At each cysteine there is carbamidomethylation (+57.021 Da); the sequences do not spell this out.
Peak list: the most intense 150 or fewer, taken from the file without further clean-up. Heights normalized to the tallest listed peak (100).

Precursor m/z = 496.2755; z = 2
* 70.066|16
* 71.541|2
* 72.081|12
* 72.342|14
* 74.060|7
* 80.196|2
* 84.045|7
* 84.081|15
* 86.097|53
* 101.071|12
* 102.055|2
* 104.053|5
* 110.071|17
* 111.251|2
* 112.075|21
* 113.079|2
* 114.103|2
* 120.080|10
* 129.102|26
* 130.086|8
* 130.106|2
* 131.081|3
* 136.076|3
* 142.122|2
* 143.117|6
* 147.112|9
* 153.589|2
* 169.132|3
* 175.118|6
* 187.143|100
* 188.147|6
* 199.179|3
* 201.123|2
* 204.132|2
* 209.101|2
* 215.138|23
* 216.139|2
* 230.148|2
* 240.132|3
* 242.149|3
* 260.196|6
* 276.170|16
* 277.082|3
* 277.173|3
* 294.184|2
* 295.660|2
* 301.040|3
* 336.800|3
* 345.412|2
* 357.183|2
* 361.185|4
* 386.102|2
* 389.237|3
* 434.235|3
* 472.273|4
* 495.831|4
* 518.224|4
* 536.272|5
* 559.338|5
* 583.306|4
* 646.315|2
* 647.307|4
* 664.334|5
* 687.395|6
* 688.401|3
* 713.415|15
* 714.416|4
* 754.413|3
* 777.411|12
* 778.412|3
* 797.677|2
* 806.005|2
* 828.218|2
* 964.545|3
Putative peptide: TLLQM[+15.9949]ELK, probability 99%
Mods: oxidation on M5
Precursor mass error: -5.6 ppm
Matched intensity: 62%
Source protein: Uncharacterized protein (NITMOv2_2235, A0A0K2GCG4)
Residues: 85-92
Precursor neutral mass: 990.536 Da
Fragment annotation: 74.060 = a1, 84.045 = immonium E-H2O, 84.081 = immonium K-NH3, 86.097 = immonium L/I, 101.071 = immonium Q, 102.055 = immonium E, 104.053 = immonium M, 129.102 = y1-H2O, 130.086 = y1-NH3, 130.106 = y1-H2O 13C, 147.112 = y1, 187.143 = a2, 188.147 = a2 13C, 215.138 = b2, 216.139 = b2 13C, 242.149 = int. LQ, 260.196 = y2, 277.082 = int. M[+15.9949]E, 389.237 = y3, 472.273 = y4-CH4SO, 518.224 = int. LQM[+15.9949]E, 536.272 = y4, 646.315 = y5-H2O, 647.307 = y5-NH3, 664.334 = y5, 713.415 = y6-CH4SO, 714.416 = y6-CH4SO 13C, 777.411 = y6, 778.412 = y6 13C

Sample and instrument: The sample derives from Nitrospira moscoviensis. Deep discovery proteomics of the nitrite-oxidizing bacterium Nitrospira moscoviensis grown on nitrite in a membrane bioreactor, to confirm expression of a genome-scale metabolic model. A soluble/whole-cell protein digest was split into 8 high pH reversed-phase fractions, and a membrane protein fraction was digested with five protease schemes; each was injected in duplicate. Conditions of this sample: run type: fraction series; strain: M-1; genome: NZ_CP011801.1; material: cells; medium: NOB mineral salts medium with nitrite; setting: membrane bioreactor, steady state; extract: soluble protein fraction, high pH reversed-phase fractionated; fraction: high pH fraction 5. The digest was prepared with trypsin. Data were collected on Q Exactive.